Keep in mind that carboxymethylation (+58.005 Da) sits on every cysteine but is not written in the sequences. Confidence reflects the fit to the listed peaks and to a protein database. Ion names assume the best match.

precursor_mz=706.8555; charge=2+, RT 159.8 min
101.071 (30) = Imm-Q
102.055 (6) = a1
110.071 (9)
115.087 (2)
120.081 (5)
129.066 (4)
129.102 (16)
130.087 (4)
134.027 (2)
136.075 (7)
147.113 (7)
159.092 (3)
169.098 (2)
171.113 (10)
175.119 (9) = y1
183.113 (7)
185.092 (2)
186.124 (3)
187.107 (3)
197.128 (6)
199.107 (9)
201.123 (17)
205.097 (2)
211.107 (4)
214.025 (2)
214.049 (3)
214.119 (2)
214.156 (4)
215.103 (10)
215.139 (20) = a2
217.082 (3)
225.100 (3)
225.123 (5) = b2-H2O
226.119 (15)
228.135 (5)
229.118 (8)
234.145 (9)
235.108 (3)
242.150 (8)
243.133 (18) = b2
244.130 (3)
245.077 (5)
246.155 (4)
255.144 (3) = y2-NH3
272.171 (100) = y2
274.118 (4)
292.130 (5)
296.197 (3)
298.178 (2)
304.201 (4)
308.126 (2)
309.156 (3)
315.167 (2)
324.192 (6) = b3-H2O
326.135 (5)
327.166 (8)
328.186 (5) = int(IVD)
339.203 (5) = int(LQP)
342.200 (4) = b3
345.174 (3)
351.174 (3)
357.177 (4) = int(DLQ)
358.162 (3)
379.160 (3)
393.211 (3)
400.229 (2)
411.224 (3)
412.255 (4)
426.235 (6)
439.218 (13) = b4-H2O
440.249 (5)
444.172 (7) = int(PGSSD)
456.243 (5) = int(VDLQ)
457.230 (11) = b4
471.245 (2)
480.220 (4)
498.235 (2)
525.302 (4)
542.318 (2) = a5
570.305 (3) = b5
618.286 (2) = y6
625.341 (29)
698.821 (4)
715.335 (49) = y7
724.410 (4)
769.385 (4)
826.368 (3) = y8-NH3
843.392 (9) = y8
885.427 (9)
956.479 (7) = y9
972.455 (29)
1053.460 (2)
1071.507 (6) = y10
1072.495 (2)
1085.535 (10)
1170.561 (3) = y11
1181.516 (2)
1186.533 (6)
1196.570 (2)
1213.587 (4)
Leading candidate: EIVDLQPGSSDPR - secure, 99%
PTMs: none | Molecular formula: C59H97N17O23 | Error: +1.5 ppm | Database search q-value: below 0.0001 | From protein: Ninjurin-2 (NINJ2, U3FQP2) | Observed mass: 1411.696 Da

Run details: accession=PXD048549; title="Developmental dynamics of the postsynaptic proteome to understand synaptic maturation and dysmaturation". The study covers Callithrix jacchus and Mus musculus. Experimental condition: health: normal; time: adult; extract: postsynaptic density fraction. Cleaved with trypsin. Data were collected with HCD fragmentation on Q Exactive HF-X.